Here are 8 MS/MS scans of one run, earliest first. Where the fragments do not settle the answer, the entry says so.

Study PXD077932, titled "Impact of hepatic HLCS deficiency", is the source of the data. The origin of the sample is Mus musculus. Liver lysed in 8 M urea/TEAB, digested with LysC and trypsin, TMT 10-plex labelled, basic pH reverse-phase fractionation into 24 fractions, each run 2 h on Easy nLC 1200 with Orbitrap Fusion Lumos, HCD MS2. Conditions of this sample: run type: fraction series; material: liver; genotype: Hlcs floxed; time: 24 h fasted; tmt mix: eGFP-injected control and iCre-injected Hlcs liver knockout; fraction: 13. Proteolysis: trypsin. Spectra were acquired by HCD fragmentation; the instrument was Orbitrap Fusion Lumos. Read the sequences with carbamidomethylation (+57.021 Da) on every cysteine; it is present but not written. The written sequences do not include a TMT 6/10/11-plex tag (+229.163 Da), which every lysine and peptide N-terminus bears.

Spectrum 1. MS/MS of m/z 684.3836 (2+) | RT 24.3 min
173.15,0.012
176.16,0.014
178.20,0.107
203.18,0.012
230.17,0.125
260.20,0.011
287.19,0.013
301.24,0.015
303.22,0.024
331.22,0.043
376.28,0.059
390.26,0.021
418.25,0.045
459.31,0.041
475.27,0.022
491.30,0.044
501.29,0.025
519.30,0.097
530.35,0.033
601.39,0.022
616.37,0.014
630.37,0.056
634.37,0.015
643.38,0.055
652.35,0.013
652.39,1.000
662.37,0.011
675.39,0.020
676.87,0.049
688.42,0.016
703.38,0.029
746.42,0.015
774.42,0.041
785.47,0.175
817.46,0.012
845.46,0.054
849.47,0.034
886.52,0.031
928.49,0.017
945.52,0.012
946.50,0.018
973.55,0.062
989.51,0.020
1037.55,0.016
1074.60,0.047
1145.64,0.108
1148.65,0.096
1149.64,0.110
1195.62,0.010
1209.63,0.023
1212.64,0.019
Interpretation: TSTPSAAM(ox)K (high, 99%)
Theoretical neutral mass: 1366.7532 Da
Explained intensity: 70%
Species: Mus musculus
Observed mass: 1366.753 Da
Order not shown by the fragments: P4-S5
Fragment matches:
  376.28 y1 +K
  849.47 y6
  1037.55 y8 +ST
  331.22 b1 +T
  418.25 b2 +S
  519.30 b3 +T
  703.38 b5 +PS
  774.42 b6 +A
  845.46 b7 +A
  459.31 y2-CH4SO
  530.35 y3-CH4SO
  601.39 y4-CH4SO
  688.42 y5-CH4SO
  785.47 y6-CH4SO
  886.52 y7-CH4SO
  973.55 y8-CH4SO
  501.29 b3-H2O
  928.49 b8-CH4SO
  303.22 a1
  390.26 a2
  491.30 a3
  675.39 a5
  746.42 a6
  817.46 a7
  652.39 precursor-CH4SO++
  230.17 intact tag

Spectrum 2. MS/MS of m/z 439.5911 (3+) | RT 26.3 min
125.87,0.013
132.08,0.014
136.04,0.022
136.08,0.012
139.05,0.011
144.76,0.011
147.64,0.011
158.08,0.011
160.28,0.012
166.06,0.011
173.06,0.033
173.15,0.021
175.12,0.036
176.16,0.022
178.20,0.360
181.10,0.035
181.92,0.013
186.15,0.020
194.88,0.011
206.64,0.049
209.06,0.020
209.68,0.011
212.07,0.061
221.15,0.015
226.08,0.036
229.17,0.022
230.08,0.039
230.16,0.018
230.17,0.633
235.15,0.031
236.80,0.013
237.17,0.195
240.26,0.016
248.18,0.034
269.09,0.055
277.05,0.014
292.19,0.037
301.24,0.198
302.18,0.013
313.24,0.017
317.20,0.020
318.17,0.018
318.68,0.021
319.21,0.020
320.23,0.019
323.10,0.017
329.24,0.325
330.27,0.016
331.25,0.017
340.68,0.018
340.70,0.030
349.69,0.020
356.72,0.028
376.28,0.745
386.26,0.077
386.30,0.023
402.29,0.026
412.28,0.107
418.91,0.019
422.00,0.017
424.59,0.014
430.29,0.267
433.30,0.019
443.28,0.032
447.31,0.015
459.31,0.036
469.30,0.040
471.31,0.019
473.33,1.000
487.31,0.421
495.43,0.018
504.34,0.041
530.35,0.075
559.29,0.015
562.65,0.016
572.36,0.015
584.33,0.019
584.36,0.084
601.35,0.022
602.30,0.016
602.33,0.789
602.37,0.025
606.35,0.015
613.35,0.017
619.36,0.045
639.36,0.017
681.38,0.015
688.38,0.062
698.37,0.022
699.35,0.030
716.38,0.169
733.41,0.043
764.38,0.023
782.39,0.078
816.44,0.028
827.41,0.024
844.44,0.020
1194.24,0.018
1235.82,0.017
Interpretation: VTGDNQPK (high, 99%)
Theoretical neutral mass: 1315.7502 Da
Explained intensity: 72%
Species: Mus musculus
Observed mass: 1315.751 Da
Order not shown by the fragments: none
Fragment matches:
  376.28 y1 +K
  473.33 y2 +P
  237.17 y2++
  329.24 b1 +V
  430.29 b2 +T
  487.31 b3 +G
  602.33 b4 +D
  716.38 b5 +N
  844.44 b6 +Q
  584.36 y3-NH3
  412.28 b2-H2O
  469.30 b3-H2O
  584.33 b4-H2O
  698.37 b5-H2O
  699.35 b5-NH3
  827.41 b6-NH3
  301.24 a1
  402.29 a2
  459.31 a3
  688.38 a5
  816.44 a6
  173.06 int(GD)
  230.08 int(DN)
  230.17 intact tag

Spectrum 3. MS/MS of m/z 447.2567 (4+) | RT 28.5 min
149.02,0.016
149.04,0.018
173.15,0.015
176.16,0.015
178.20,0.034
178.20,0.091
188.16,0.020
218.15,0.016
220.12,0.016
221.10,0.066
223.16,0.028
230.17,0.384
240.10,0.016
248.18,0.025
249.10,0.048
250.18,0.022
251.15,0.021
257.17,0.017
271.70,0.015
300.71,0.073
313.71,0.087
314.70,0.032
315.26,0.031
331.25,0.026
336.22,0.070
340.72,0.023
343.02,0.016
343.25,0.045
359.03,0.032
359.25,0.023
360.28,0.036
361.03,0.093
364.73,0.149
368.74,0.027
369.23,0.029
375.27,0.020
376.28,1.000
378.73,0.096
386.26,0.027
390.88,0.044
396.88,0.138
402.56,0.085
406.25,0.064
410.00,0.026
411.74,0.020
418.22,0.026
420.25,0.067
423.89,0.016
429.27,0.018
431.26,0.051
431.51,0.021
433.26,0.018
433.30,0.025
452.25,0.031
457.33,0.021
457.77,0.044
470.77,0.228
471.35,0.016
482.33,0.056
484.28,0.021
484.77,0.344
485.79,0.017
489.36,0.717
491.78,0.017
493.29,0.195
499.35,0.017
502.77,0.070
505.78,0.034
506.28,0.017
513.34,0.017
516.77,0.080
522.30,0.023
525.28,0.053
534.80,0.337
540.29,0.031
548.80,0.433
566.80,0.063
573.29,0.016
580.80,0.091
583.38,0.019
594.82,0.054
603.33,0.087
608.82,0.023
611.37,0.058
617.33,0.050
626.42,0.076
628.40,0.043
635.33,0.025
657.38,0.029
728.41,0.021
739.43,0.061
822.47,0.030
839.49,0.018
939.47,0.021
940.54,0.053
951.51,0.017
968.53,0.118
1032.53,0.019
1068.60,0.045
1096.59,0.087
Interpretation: LREQM(ox)EQHLK (high, 99%)
Theoretical neutral mass: 1784.9973 Da
Explained intensity: 45%
Species: Mus musculus
Observed mass: 1784.998 Da
Order not shown by the fragments: none
Fragment matches:
  376.28 y1 +K
  489.36 y2 +L
  626.42 y3 +H
  313.71 y3++
  343.25 b1 +L
  250.18 b2++ +R
  628.40 b3 +E
  314.70 b3++
  378.73 b4++ +Q
  452.25 b5++ +M(ox)
  1032.53 b6 +E
  516.77 b6++
  580.80 b7++ +Q
  359.25 y1-NH3
  471.35 y2-H2O
  369.23 y4-NH3++
  433.26 y5-H2O++
  635.33 y8-H2O++
  482.33 b2-NH3
  611.37 b3-NH3
  739.43 b4-NH3
  839.49 b5-CH4SO
  968.53 b6-CH4SO
  1096.59 b7-CH4SO
  315.26 a1
  431.26 precursor-CH4SO++++
  230.17 intact tag
  431.51 precursor-CH4SO++++ M+1

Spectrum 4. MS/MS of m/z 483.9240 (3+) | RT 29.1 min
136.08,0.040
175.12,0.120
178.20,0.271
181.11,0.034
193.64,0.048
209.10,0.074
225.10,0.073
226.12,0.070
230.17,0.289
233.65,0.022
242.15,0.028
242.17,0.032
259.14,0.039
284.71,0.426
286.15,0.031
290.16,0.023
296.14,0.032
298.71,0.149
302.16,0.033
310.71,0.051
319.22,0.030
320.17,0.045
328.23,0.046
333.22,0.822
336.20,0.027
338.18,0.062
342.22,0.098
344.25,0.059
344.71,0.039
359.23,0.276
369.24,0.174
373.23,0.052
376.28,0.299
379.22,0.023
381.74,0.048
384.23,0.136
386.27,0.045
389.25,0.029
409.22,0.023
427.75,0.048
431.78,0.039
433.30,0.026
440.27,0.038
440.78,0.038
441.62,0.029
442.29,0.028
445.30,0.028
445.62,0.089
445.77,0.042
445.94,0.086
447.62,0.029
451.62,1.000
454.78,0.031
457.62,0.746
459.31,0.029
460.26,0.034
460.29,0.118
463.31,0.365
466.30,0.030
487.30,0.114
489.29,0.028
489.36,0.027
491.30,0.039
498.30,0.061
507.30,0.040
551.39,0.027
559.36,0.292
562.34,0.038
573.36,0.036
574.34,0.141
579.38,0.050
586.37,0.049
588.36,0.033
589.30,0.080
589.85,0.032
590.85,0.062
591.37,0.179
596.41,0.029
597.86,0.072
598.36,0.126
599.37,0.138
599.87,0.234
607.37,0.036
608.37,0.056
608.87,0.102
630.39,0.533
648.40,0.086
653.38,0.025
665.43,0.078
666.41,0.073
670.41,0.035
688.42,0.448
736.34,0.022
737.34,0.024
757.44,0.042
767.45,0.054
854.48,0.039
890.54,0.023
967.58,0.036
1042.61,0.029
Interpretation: ETEM(ox)QVAIQR (fairly high, 90%)
Theoretical neutral mass: 1448.7496 Da
Explained intensity: 7%
Species: Mus musculus
Observed mass: 1448.750 Da
Order not shown by the fragments: E1-T2, A7-Q9
Fragment matches:
  175.12 y1 +R
  487.30 y4 +AIQ
  586.37 y5 +V
  460.26 b2 +ET
  589.30 b3 +E
  736.34 b4 +M(ox)
  286.15 y2-NH3
  230.17 intact tag

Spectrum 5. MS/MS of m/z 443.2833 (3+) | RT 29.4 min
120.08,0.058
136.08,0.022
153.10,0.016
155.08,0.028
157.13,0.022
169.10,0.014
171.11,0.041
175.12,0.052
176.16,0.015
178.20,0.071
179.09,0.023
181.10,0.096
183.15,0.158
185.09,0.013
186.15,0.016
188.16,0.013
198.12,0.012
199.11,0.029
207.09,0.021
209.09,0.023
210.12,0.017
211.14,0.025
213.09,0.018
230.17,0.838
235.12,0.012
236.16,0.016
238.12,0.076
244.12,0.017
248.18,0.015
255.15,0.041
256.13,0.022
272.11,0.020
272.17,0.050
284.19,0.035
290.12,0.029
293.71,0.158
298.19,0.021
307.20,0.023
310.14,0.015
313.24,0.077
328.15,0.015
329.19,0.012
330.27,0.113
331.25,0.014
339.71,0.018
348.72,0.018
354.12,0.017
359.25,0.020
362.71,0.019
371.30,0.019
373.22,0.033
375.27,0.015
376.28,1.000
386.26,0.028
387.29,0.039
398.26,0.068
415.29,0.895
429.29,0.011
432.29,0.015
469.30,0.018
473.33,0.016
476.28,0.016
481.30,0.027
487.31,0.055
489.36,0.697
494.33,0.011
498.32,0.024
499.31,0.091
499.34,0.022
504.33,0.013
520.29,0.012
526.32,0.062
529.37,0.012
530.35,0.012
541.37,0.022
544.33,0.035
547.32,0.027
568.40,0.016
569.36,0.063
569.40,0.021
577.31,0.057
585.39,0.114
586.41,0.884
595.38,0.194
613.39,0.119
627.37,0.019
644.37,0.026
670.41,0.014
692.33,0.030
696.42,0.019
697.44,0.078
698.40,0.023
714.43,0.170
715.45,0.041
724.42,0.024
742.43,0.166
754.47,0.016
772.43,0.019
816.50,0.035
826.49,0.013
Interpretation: AGLAAEPLK (low, 60%) / AGLAEAPLK (very low, 10%)
Observed mass: 1326.828 Da
Fragment matches for the first candidate:
  376.28 y1 +K
  489.36 y2 +L
  586.41 y3 +P
  293.71 y3++
  715.45 y4 +E
  613.39 b5
  742.43 b6 +E
  359.25 y1-NH3
  568.40 y3-H2O
  697.44 y4-H2O
  595.38 b5-H2O
  724.42 b6-H2O
  585.39 a5
  714.43 a6
  171.11 int(GL)
  183.15 int(PL-CO)
  211.14 int(PL)
  230.17 intact tag

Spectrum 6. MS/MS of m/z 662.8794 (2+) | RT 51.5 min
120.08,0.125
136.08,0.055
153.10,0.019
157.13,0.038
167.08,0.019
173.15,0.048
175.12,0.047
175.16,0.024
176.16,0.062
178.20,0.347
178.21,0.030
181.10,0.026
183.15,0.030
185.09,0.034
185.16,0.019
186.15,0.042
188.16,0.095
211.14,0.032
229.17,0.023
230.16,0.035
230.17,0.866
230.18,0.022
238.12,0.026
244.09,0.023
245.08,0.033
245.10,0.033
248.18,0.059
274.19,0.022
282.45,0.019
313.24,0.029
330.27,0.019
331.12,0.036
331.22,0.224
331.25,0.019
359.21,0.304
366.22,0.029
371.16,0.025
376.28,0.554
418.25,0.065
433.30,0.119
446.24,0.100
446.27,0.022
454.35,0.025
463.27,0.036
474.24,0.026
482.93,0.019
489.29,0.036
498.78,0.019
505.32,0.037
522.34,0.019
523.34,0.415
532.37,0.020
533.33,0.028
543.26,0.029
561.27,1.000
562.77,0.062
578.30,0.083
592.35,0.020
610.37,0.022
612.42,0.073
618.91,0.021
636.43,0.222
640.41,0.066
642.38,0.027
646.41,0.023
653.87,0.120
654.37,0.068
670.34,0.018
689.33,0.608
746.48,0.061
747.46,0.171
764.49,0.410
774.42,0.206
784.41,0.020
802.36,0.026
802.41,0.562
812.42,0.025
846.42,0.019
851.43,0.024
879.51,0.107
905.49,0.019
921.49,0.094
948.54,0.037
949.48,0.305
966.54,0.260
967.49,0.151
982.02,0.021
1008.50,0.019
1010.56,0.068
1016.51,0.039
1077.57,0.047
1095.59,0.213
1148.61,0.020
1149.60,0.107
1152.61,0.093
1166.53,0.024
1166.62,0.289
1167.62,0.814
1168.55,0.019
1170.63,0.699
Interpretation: ESDQLFK (high, 99%)
Theoretical neutral mass: 1323.7440 Da
Explained intensity: 59%
Species: Mus musculus
Observed mass: 1323.744 Da
Order not shown by the fragments: none
Fragment matches:
  376.28 y1 +K
  523.34 y2 +F
  636.43 y3 +L
  764.49 y4 +Q
  879.51 y5 +D
  966.54 y6 +S
  359.21 b1 +E
  446.24 b2 +S
  561.27 b3 +D
  689.33 b4 +Q
  802.41 b5 +L
  949.48 b6 +F
  746.48 y4-H2O
  747.46 y4-NH3
  948.54 y6-H2O
  543.26 b3-H2O
  784.41 b5-H2O
  331.22 a1
  418.25 a2
  774.42 a5
  921.49 a6
  653.87 precursor-H2O++
  654.37 precursor-NH3++
  244.09 int(DQ)
  331.12 int(SDQ)
  120.08 imm. F
  230.17 intact tag

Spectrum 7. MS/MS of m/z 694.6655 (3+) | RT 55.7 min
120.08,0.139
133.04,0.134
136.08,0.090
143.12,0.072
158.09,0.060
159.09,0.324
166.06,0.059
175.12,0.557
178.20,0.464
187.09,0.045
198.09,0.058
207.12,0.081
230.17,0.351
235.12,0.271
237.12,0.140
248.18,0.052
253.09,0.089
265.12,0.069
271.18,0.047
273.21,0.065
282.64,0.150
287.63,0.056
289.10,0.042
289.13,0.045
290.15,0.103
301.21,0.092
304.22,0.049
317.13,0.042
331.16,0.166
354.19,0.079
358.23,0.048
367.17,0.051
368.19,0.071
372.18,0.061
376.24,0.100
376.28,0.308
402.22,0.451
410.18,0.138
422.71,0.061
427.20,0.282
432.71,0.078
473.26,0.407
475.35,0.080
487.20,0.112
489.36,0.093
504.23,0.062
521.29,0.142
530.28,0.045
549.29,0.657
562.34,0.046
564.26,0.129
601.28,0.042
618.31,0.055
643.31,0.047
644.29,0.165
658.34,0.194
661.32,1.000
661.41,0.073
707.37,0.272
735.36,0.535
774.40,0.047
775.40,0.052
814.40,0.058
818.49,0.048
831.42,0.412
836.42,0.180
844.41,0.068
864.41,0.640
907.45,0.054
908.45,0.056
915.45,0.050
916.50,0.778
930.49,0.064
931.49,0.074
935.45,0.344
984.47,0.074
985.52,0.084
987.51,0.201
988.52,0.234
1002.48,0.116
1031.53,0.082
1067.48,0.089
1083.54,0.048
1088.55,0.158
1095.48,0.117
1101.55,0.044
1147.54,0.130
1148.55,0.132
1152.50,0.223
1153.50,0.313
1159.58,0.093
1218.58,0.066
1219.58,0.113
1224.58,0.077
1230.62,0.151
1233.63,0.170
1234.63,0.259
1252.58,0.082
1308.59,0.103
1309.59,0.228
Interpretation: GDFWEACGVGIPHHDR (high, 99%)
Theoretical neutral mass: 2080.9740 Da
Explained intensity: 63%
Species: Mus musculus
Observed mass: 2080.975 Da
Order not shown by the fragments: G1-D2
Fragment matches:
  175.12 y1 +R
  290.15 y2 +D
  427.20 y3 +H
  564.26 y4 +H
  282.64 y4++
  661.32 y5 +P
  331.16 y5++
  774.40 y6 +I
  831.42 y7 +G
  930.49 y8 +V
  987.51 y9 +G
  1147.54 y10 +C
  1218.58 y11 +A
  402.22 b2 +GD
  549.29 b3 +F
  735.36 b4 +W
  864.41 b5 +E
  935.45 b6 +A
  1095.48 b7 +C
  1152.50 b8 +G
  1308.59 b10 +VG
  158.09 y1-NH3
  410.18 y3-NH3
  643.31 y5-H2O
  644.29 y5-NH3
  814.40 y7-NH3
  601.28 y11-NH3++
  521.29 a3
  707.37 a4
  836.42 a5
  907.45 a6
  1067.48 a7
  207.12 int(PH-CO)
  235.12 int(PH)
  253.09 int(HD)
  289.10 int(ACG)
  317.13 int(CGV)
  372.18 int(PHH)
  487.20 int(PHHD)
  120.08 imm. F
  133.04 imm. C(cam)
  159.09 imm. W
  230.17 intact tag
  908.45 a6 M+1
  931.49 y8 M+1
  988.52 y9 M+1
  1148.55 y10 M+1
  1153.50 b8 M+1

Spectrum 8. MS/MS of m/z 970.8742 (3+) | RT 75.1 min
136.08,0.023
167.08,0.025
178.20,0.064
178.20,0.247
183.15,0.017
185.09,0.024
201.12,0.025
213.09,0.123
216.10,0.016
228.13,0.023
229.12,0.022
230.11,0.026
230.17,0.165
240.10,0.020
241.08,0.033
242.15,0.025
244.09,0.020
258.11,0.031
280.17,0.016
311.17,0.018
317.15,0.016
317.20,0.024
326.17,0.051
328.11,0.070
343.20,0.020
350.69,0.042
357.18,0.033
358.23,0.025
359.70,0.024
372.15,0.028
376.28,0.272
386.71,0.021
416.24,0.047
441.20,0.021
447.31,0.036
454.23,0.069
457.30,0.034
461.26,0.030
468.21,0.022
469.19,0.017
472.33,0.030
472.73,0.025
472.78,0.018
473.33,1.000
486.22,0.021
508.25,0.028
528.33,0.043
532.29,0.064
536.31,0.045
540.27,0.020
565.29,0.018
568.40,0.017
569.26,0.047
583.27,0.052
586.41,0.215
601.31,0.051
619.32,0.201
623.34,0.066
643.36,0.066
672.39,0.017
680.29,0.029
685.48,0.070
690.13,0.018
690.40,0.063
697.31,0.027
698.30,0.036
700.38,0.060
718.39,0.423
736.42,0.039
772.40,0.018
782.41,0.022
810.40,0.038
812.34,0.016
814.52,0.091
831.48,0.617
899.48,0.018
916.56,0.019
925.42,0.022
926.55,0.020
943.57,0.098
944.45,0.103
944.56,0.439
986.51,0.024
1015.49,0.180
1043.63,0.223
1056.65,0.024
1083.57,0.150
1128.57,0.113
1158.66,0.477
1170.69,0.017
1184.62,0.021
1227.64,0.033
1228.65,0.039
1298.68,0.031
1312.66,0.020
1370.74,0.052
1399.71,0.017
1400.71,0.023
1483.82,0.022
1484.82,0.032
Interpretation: SSGASVLIVDPDLQENLEEVLPK (high, 99%)
Theoretical neutral mass: 2909.6003 Da
Explained intensity: 72%
Species: Mus musculus
Observed mass: 2909.601 Da
Order not shown by the fragments: S2-G3, P11-D12, Q14-E15
Fragment matches:
  376.28 y1 +K
  473.33 y2 +P
  586.41 y3 +L
  685.48 y4 +V
  814.52 y5 +E
  943.57 y6 +E
  1056.65 y7 +L
  1170.69 y8 +N
  317.20 b1 +S
  461.26 b3 +SG
  532.29 b4 +A
  619.32 b5 +S
  718.39 b6 +V
  831.48 b7 +L
  944.56 b8 +I
  1043.63 b9 +V
  1158.66 b10 +D
  1370.74 b12 +PD
  1483.82 b13 +L
  568.40 y3-H2O
  601.31 b5-H2O
  700.38 b6-H2O
  926.55 b8-H2O
  690.40 a6
  916.56 a8
  185.09 int(DP-CO)
  201.12 int(DL-CO)
  213.09 int(DP)
  216.10 int(SGA)
  228.13 int(NL)
  229.12 int(DL)
  230.11 int(QE-CO)
  240.10 int(QE-H2O)
  242.15 int(LQ)
  244.09 int(EN)
  258.11 int(QE)
  326.17 int(PDL)
  328.11 int(DPD)
  357.18 int(DLQ)
  372.15 int(QEN)
  441.20 int(DPDL)
  454.23 int(PDLQ)
  486.22 int(DLQE)
  583.27 int(PDLQE)
  697.31 int(PDLQEN)
  230.17 intact tag
  1484.82 b13 M+1